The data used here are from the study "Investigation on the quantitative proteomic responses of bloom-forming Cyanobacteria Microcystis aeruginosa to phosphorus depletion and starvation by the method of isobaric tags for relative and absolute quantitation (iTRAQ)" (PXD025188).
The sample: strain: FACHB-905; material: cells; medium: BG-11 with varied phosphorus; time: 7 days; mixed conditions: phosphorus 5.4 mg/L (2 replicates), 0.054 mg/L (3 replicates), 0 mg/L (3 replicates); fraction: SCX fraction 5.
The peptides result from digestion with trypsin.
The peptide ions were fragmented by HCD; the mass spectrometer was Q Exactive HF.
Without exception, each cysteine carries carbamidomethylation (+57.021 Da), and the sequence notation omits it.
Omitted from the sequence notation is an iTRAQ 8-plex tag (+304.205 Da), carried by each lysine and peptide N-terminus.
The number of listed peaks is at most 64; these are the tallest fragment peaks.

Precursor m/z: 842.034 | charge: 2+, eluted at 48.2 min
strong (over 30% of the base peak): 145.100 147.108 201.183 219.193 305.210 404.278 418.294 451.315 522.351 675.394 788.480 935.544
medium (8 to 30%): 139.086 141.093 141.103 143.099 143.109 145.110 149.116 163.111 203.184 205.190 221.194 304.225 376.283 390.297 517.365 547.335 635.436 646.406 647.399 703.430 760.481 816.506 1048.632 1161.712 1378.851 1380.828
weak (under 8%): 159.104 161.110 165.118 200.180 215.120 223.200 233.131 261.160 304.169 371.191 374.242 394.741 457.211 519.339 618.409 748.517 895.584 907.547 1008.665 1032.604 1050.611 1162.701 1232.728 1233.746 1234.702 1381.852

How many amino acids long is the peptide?
9 amino acid residues.

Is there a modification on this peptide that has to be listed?
No, there is none to report.

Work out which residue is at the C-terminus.
K (lysine).

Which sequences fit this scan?
LEQLFLLAK, 99%

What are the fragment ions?
305.210 -> tag ion; 371.191 -> internal EQL; 374.242 -> internal LFL; 390.297 -> a1; 418.294 -> b1; 451.315 -> y1; 519.339 -> a2; 522.351 -> y2; 547.335 -> b2; 618.409 -> y3-NH3; 635.436 -> y3; 647.399 -> a3; 675.394 -> b3; 748.517 -> y4; 760.481 -> a4; 788.480 -> b4; 895.584 -> y5; 907.547 -> a5; 935.544 -> b5; 1008.665 -> y6; 1048.632 -> b6; 1161.712 -> b7

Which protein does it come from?
Putative methyltransferase (MAE_13130, B0JTU7), residues 439 to 447.

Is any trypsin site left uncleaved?
Zero missed sites.

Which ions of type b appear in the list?
b1, b2, b3, b4, b5, b6 and b7.